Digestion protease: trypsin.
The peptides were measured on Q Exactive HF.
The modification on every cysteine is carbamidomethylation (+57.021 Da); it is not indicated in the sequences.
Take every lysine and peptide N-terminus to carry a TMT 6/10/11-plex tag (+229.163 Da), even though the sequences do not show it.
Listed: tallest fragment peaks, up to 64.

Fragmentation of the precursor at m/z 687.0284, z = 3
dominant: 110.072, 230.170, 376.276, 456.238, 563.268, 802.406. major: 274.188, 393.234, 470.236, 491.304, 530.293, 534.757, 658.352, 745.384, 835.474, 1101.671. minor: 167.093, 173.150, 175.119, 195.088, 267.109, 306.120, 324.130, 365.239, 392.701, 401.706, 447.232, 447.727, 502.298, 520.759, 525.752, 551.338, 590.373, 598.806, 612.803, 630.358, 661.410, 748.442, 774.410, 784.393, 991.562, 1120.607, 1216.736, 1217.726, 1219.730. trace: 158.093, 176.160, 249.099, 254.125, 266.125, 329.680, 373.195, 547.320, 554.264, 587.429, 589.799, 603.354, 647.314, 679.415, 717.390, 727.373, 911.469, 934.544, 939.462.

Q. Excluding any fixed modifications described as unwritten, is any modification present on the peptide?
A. No, nothing to report.

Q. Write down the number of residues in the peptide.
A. 15 residues.

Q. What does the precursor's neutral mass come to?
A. Multiplying (m/z − 1.00728) by 3 gives a neutral mass of 2058.063 Da.

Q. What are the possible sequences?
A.
- YHQSGHEGVSSAVDK | 99%

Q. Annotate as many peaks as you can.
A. Imm-H = 110.072 | internal-GH-CO = 167.093 | internal-GH = 195.088 | whole tag = 230.170 | internal-HE-H2O = 249.099 | internal-HQ = 266.125 | internal-HE = 267.109 | internal-GHE-H2O = 306.120 | internal-GHE = 324.130 | b3(2+) = 329.680 | a1 = 365.239 | b4(2+) = 373.195 | y1 = 376.276 | b5-H2O(2+) = 392.701 | b1 = 393.234 | b5(2+) = 401.706 | b6(2+) = 470.236 | y2 = 491.304 | a2 = 502.298 | b7-H2O(2+) = 525.752 | b2 = 530.293 | b7(2+) = 534.757 | b8-H2O(2+) = 554.264 | b8(2+) = 563.268 | y3 = 590.373 | b9(2+) = 612.803 | a3 = 630.358 | b10-H2O(2+) = 647.314 | b3 = 658.352 | y4 = 661.410 | a4 = 717.390 | b4-H2O = 727.373 | b4 = 745.384 | y5 = 748.442 | a5 = 774.410 | b5-H2O = 784.393 | b5 = 802.406 | y6 = 835.474 | a6 = 911.469 | y7 = 934.544 | b6 = 939.462 | y8 = 991.562 | y9 = 1120.607

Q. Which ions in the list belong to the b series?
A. b1, b2, b3, b4, b5, b6, b7, b8 and b9.

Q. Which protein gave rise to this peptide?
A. CD151 antigen (Cd151, O35566), residues 134 to 148.

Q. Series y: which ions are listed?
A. y1, y2, y3, y4, y5, y6, y7, y8 and y9.